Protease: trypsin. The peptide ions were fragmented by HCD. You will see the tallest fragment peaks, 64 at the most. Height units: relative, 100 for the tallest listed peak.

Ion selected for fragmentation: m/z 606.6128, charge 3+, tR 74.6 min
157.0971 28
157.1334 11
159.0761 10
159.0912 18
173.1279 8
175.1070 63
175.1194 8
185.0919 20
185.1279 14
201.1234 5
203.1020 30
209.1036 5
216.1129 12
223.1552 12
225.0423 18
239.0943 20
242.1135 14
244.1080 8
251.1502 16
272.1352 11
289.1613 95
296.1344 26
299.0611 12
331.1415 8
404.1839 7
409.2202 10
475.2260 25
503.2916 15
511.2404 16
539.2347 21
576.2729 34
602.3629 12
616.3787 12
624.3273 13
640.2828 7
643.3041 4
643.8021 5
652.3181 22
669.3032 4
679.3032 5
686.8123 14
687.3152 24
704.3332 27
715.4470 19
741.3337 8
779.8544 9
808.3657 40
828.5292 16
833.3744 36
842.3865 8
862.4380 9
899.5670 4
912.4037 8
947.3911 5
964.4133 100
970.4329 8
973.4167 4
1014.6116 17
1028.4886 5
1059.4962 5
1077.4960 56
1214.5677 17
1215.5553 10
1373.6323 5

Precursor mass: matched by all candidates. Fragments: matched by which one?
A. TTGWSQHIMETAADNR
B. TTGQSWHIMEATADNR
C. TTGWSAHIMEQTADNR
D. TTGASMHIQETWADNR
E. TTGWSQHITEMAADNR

The peptide is TTGWSAHIMEQTADNR (C).

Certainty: 0.99
Fragment matches: y1 175.1194, y2 289.1613, y3 404.1839, y4 475.2260, y5 576.2729, y6 704.3332, y7 833.3744, y8 964.4133, y9 1077.4960, y10 1214.5677, y11++ 643.3041, y12++ 686.8123, y13++ 779.8544, y14++ 808.3657, b2 203.1020, b7 741.3337, y2-NH3 272.1352, y8-NH3 947.3911, y9-H2O 1059.4962, b2-H2O 185.0919, b3-H2O 242.1135, a2 175.1070, internal TG 159.0761, internal AH 209.1036, internal GW-CO 216.1129, internal HI-CO 223.1552, internal GW 244.1080, internal HI 251.1502, internal SAH 296.1344, internal GWS 331.1415, internal SAHI 409.2202, W immonium 159.0912, y11++ 13C 643.8021